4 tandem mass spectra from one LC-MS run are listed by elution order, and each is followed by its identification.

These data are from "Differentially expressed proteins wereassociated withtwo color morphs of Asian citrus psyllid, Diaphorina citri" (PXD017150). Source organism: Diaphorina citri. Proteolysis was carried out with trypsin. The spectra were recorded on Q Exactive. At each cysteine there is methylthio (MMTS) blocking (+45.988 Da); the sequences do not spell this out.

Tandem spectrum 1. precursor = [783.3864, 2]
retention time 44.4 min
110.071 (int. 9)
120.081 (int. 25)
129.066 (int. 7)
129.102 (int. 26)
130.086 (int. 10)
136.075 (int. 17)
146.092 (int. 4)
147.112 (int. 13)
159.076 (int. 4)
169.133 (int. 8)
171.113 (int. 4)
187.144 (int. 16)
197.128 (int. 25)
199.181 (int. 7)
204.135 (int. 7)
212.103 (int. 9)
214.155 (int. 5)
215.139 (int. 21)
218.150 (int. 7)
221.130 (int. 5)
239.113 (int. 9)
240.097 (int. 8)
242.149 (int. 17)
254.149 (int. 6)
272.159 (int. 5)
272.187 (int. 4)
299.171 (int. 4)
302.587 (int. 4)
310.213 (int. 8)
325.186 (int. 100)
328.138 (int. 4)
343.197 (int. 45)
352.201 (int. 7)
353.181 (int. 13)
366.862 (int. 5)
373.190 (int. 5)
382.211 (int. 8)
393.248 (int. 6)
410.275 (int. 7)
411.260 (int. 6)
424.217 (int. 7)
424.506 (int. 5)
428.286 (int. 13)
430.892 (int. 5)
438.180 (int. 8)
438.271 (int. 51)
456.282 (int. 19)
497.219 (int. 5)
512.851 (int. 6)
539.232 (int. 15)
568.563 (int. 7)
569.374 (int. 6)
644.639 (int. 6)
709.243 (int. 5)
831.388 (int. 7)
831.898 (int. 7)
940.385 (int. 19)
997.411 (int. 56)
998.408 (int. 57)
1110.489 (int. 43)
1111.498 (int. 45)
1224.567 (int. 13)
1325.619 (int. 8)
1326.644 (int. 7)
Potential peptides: {"GAITIIGGGDTATCAAK": 0.99}
Precursor mass error: -0.4 ppm
Taxon: Diaphorina citri
Neutral mass: 1564.758 Da
Assigned peaks:
110.071 (int. 9) [unassigned]
120.081 (int. 25) [unassigned]
129.066 (int. 7) [b2]
129.102 (int. 26) [y1-H2O]
130.086 (int. 10) [y1-NH3]
136.075 (int. 17) [unassigned]
146.092 (int. 4) [unassigned]
147.112 (int. 13) [y1]
159.076 (int. 4) [unassigned]
169.133 (int. 8) [unassigned]
171.113 (int. 4) [IG internal]
187.144 (int. 16) [IT-CO internal]
197.128 (int. 25) [IT-H2O internal]
199.181 (int. 7) [unassigned]
204.135 (int. 7) [unassigned]
212.103 (int. 9) [unassigned]
214.155 (int. 5) [a3]
215.139 (int. 21) [IT internal]
218.150 (int. 7) [y2]
221.130 (int. 5) [unassigned]
239.113 (int. 9) [unassigned]
240.097 (int. 8) [unassigned]
242.149 (int. 17) [b3]
254.149 (int. 6) [unassigned]
272.159 (int. 5) [y3-NH3]
272.187 (int. 4) [unassigned]
299.171 (int. 4) [unassigned]
302.587 (int. 4) [unassigned]
310.213 (int. 8) [unassigned]
325.186 (int. 100) [b4-H2O]
328.138 (int. 4) [unassigned]
343.197 (int. 45) [b4]
352.201 (int. 7) [unassigned]
353.181 (int. 13) [unassigned]
366.862 (int. 5) [unassigned]
373.190 (int. 5) [unassigned]
382.211 (int. 8) [unassigned]
393.248 (int. 6) [unassigned]
410.275 (int. 7) [unassigned]
411.260 (int. 6) [unassigned]
424.217 (int. 7) [unassigned]
424.506 (int. 5) [unassigned]
428.286 (int. 13) [a5]
430.892 (int. 5) [unassigned]
438.180 (int. 8) [y4]
438.271 (int. 51) [b5-H2O]
456.282 (int. 19) [b5]
497.219 (int. 5) [unassigned]
512.851 (int. 6) [unassigned]
539.232 (int. 15) [y5]
568.563 (int. 7) [unassigned]
569.374 (int. 6) [unassigned]
644.639 (int. 6) [unassigned]
709.243 (int. 5) [unassigned]
831.388 (int. 7) [unassigned]
831.898 (int. 7) [unassigned]
940.385 (int. 19) [y10]
997.411 (int. 56) [y11]
998.408 (int. 57) [y11 M+1]
1110.489 (int. 43) [y12]
1111.498 (int. 45) [y12 M+1]
1224.567 (int. 13) [unassigned]
1325.619 (int. 8) [unassigned]
1326.644 (int. 7) [unassigned]

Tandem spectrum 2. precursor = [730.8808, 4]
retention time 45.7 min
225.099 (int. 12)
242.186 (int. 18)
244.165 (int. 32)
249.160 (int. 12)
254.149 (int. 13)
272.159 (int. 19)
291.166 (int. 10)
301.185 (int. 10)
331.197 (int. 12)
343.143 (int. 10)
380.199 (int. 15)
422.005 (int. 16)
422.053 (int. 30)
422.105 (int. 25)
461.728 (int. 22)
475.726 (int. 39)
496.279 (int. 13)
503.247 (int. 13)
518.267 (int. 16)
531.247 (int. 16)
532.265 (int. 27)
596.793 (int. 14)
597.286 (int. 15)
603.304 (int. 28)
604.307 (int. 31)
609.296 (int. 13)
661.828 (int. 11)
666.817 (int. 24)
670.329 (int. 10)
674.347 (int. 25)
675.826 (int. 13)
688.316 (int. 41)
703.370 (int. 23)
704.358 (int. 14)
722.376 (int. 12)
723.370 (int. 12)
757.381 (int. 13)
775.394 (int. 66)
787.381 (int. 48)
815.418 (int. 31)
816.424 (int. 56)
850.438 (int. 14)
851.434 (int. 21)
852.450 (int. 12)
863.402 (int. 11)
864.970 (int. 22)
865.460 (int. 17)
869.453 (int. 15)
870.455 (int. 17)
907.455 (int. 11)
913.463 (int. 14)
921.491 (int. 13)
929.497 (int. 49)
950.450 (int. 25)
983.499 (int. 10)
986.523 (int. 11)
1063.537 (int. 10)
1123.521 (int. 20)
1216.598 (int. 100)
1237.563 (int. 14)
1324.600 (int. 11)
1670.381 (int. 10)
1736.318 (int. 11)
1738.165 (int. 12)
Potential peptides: {"ALNDHHVYLEGTLLKPNMVTAGQSSPK": 0.99}
Precursor mass error: +1.0 ppm
Taxon: Diaphorina citri
Neutral mass: 2919.494 Da
Assigned peaks:
225.099 (int. 12) [unassigned]
242.186 (int. 18) [LK internal]
244.165 (int. 32) [y2]
249.160 (int. 12) [unassigned]
254.149 (int. 13) [GTL-H2O internal]
272.159 (int. 19) [GTL internal]
291.166 (int. 10) [unassigned]
301.185 (int. 10) [unassigned]
331.197 (int. 12) [y3]
343.143 (int. 10) [PNM internal]
380.199 (int. 15) [unassigned]
422.005 (int. 16) [unassigned]
422.053 (int. 30) [unassigned]
422.105 (int. 25) [unassigned]
461.728 (int. 22) [unassigned]
475.726 (int. 39) [b8^2]
496.279 (int. 13) [unassigned]
503.247 (int. 13) [unassigned]
518.267 (int. 16) [unassigned]
531.247 (int. 16) [unassigned]
532.265 (int. 27) [b9^2]
596.793 (int. 14) [b10^2]
597.286 (int. 15) [unassigned]
603.304 (int. 28) [y6]
604.307 (int. 31) [unassigned]
609.296 (int. 13) [unassigned]
661.828 (int. 11) [unassigned]
666.817 (int. 24) [b12-H2O^2]
670.329 (int. 10) [unassigned]
674.347 (int. 25) [y7]
675.826 (int. 13) [b12^2]
688.316 (int. 41) [b6]
703.370 (int. 23) [unassigned]
704.358 (int. 14) [unassigned]
722.376 (int. 12) [unassigned]
723.370 (int. 12) [b13-H2O^2]
757.381 (int. 13) [y8-H2O]
775.394 (int. 66) [y8]
787.381 (int. 48) [b7]
815.418 (int. 31) [unassigned]
816.424 (int. 56) [unassigned]
850.438 (int. 14) [unassigned]
851.434 (int. 21) [unassigned]
852.450 (int. 12) [unassigned]
863.402 (int. 11) [unassigned]
864.970 (int. 22) [y17^2]
865.460 (int. 17) [unassigned]
869.453 (int. 15) [unassigned]
870.455 (int. 17) [unassigned]
907.455 (int. 11) [unassigned]
913.463 (int. 14) [unassigned]
921.491 (int. 13) [unassigned]
929.497 (int. 49) [y18^2]
950.450 (int. 25) [b8]
983.499 (int. 10) [unassigned]
986.523 (int. 11) [unassigned]
1063.537 (int. 10) [b9]
1123.521 (int. 20) [unassigned]
1216.598 (int. 100) [y12]
1237.563 (int. 14) [unassigned]
1324.600 (int. 11) [unassigned]
1670.381 (int. 10) [unassigned]
1736.318 (int. 11) [unassigned]
1738.165 (int. 12) [unassigned]

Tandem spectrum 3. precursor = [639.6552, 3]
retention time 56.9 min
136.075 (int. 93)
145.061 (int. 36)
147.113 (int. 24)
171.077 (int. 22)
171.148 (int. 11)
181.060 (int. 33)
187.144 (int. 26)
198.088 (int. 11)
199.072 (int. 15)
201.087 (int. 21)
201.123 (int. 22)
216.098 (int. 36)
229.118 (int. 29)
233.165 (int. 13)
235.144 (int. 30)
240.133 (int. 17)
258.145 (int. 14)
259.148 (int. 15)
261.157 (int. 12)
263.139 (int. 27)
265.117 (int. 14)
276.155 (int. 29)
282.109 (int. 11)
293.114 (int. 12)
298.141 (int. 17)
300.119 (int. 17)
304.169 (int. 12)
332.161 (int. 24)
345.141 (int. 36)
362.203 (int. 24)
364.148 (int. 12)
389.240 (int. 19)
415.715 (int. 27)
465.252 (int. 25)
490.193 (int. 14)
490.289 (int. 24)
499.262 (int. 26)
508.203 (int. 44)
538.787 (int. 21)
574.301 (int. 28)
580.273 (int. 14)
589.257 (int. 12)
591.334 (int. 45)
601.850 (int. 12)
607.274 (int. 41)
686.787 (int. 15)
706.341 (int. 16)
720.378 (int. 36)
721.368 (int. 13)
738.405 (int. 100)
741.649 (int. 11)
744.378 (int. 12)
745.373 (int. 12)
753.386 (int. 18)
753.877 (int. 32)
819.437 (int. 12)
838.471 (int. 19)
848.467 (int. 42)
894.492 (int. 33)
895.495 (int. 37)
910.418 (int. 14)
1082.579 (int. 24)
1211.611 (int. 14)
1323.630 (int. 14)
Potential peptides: {"SGAEYVVESTGVFTTIEK": 0.99}
Precursor mass error: +1.2 ppm
Taxon: Diaphorina citri
Neutral mass: 1915.944 Da
Assigned peaks:
136.075 (int. 93) [Imm-Y]
145.061 (int. 36) [b2]
147.113 (int. 24) [y1]
171.077 (int. 22) [unassigned]
171.148 (int. 11) [unassigned]
181.060 (int. 33) [unassigned]
187.144 (int. 26) [unassigned]
198.088 (int. 11) [b3-H2O]
199.072 (int. 15) [unassigned]
201.087 (int. 21) [AE internal]
201.123 (int. 22) [VE-CO internal]
216.098 (int. 36) [b3]
229.118 (int. 29) [VE internal]
233.165 (int. 13) [unassigned]
235.144 (int. 30) [YV-CO internal]
240.133 (int. 17) [unassigned]
258.145 (int. 14) [y2-H2O]
259.148 (int. 15) [unassigned]
261.157 (int. 12) [unassigned]
263.139 (int. 27) [YV internal]
265.117 (int. 14) [EY-CO internal]
276.155 (int. 29) [y2]
282.109 (int. 11) [unassigned]
293.114 (int. 12) [EY internal]
298.141 (int. 17) [unassigned]
300.119 (int. 17) [unassigned]
304.169 (int. 12) [unassigned]
332.161 (int. 24) [unassigned]
345.141 (int. 36) [b4]
362.203 (int. 24) [unassigned]
364.148 (int. 12) [AEY internal]
389.240 (int. 19) [y3]
415.715 (int. 27) [unassigned]
465.252 (int. 25) [unassigned]
490.193 (int. 14) [b5-H2O]
490.289 (int. 24) [y4]
499.262 (int. 26) [unassigned]
508.203 (int. 44) [b5]
538.787 (int. 21) [unassigned]
574.301 (int. 28) [unassigned]
580.273 (int. 14) [unassigned]
589.257 (int. 12) [b6-H2O]
591.334 (int. 45) [y5]
601.850 (int. 12) [unassigned]
607.274 (int. 41) [b6]
686.787 (int. 15) [unassigned]
706.341 (int. 16) [b7]
720.378 (int. 36) [unassigned]
721.368 (int. 13) [unassigned]
738.405 (int. 100) [y6]
741.649 (int. 11) [unassigned]
744.378 (int. 12) [unassigned]
745.373 (int. 12) [unassigned]
753.386 (int. 18) [unassigned]
753.877 (int. 32) [unassigned]
819.437 (int. 12) [unassigned]
838.471 (int. 19) [unassigned]
848.467 (int. 42) [unassigned]
894.492 (int. 33) [y8]
895.495 (int. 37) [y8 M+1]
910.418 (int. 14) [unassigned]
1082.579 (int. 24) [y10]
1211.611 (int. 14) [y11]
1323.630 (int. 14) [unassigned]

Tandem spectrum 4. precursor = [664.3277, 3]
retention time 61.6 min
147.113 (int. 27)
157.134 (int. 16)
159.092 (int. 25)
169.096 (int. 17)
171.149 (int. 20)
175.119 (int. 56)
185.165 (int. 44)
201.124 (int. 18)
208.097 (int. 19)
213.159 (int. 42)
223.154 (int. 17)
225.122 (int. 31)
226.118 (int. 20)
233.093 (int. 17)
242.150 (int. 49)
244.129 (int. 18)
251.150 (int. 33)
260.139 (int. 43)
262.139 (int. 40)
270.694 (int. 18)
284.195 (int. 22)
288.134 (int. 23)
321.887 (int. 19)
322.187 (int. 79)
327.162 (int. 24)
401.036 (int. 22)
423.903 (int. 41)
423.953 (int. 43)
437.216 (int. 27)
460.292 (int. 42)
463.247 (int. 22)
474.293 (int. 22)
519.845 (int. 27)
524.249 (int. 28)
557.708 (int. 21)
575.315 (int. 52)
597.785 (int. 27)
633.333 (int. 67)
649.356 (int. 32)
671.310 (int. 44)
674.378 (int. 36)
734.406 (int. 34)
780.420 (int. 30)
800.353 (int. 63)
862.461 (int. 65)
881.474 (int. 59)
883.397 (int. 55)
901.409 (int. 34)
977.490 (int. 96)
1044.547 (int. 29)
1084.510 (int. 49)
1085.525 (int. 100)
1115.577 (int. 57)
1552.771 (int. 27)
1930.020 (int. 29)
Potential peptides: {"HLADSFETLDSTVDSVVR": 0.99}
Precursor mass error: -1.5 ppm
Taxon: Diaphorina citri
Neutral mass: 1989.961 Da
Assigned peaks:
147.113 (int. 27) [unassigned]
157.134 (int. 16) [unassigned]
159.092 (int. 25) [unassigned]
169.096 (int. 17) [unassigned]
171.149 (int. 20) [unassigned]
175.119 (int. 56) [y1]
185.165 (int. 44) [unassigned]
201.124 (int. 18) [unassigned]
208.097 (int. 19) [unassigned]
213.159 (int. 42) [unassigned]
223.154 (int. 17) [a2]
225.122 (int. 31) [unassigned]
226.118 (int. 20) [unassigned]
233.093 (int. 17) [unassigned]
242.150 (int. 49) [unassigned]
244.129 (int. 18) [unassigned]
251.150 (int. 33) [b2]
260.139 (int. 43) [unassigned]
262.139 (int. 40) [unassigned]
270.694 (int. 18) [unassigned]
284.195 (int. 22) [unassigned]
288.134 (int. 23) [unassigned]
321.887 (int. 19) [unassigned]
322.187 (int. 79) [b3]
327.162 (int. 24) [b6-H2O^2]
401.036 (int. 22) [unassigned]
423.903 (int. 41) [unassigned]
423.953 (int. 43) [unassigned]
437.216 (int. 27) [b4]
460.292 (int. 42) [y4]
463.247 (int. 22) [unassigned]
474.293 (int. 22) [unassigned]
519.845 (int. 27) [unassigned]
524.249 (int. 28) [b5]
557.708 (int. 21) [unassigned]
575.315 (int. 52) [y5]
597.785 (int. 27) [unassigned]
633.333 (int. 67) [unassigned]
649.356 (int. 32) [unassigned]
671.310 (int. 44) [b6]
674.378 (int. 36) [y6]
734.406 (int. 34) [unassigned]
780.420 (int. 30) [unassigned]
800.353 (int. 63) [b7]
862.461 (int. 65) [y8]
881.474 (int. 59) [unassigned]
883.397 (int. 55) [b8-H2O]
901.409 (int. 34) [b8]
977.490 (int. 96) [y9]
1044.547 (int. 29) [unassigned]
1084.510 (int. 49) [unassigned]
1085.525 (int. 100) [unassigned]
1115.577 (int. 57) [unassigned]
1552.771 (int. 27) [unassigned]
1930.020 (int. 29) [unassigned]